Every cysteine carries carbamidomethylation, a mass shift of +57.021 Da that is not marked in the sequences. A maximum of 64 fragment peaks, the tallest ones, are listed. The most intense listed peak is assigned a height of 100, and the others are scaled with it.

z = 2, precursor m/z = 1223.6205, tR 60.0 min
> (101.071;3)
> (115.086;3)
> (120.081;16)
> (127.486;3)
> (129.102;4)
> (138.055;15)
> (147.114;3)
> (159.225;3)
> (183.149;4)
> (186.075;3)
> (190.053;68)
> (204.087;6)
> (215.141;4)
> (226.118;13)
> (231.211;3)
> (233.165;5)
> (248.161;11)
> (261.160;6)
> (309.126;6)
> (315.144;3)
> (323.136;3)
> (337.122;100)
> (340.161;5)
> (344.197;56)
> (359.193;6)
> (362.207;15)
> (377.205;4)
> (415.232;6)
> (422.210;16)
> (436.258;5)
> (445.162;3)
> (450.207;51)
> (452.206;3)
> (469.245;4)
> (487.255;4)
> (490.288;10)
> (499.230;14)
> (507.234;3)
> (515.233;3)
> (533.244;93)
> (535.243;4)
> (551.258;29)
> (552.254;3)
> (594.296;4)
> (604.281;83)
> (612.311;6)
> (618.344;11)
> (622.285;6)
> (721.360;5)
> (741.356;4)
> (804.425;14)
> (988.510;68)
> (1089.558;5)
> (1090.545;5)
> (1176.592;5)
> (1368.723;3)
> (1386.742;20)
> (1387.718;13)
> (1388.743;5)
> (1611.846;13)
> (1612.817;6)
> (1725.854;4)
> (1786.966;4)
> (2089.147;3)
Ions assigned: 147.114 is y1 +K | 248.161 is y2 +T | 377.205 is y3 +E | 490.288 is y4 +I | 618.344 is y5 +Q | 804.425 is y6 +W | 988.510 is y8 +PS | 1089.558 is y9 +T | 1176.592 is y10 +S | 1386.742 is y12 +PL | 1611.846 is y14 +PQ | 190.053 is b1 +[Acetyl]-M[Oxidation] | 337.122 is b2 +F | 450.207 is b3 +L | 551.258 is b4 +T | 622.285 is b5 +A | 721.360 is b6 +V | 129.102 is y1-H2O | 359.193 is y3-H2O | 1368.723 is y12-H2O | 487.255 is b4-CH4SO | 533.244 is b4-H2O | 604.281 is b5-H2O | 309.126 is a2 | 422.210 is a3 | 594.296 is a5 | 215.141 is internal LT | 226.118 is internal PQ | 233.165 is internal FL-CO | 261.160 is internal FL | 315.144 is internal WQ | 340.161 is internal NPQ | 344.197 is internal FLT-H2O | 362.207 is internal FLT | 436.258 is internal PQPL | 499.230 is internal PSWQ | 612.311 is internal PSWQI | 741.356 is internal PSWQIE | 101.071 is imm. Q | 120.081 is imm. F
Match: [Acetyl]-M[Oxidation]FLTAVNPQPLSTPSWQIETK - 0.99
Modifications: acetylation on the N-terminus and oxidation on M1; Formula: C111H172N26O34S; Error: +0.6 ppm; Intensity explained: 88%; Bonds covered: 17 of 20; Protein match: Cilia- and flagella-associated protein 107 (CFAP107, Q8N1D5); Location: 1-21

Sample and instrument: Species sampled: Homo sapiens. Sample conditions: material: ejaculated spermatozoa. Protease: trypsin. Dissociation method: HCD.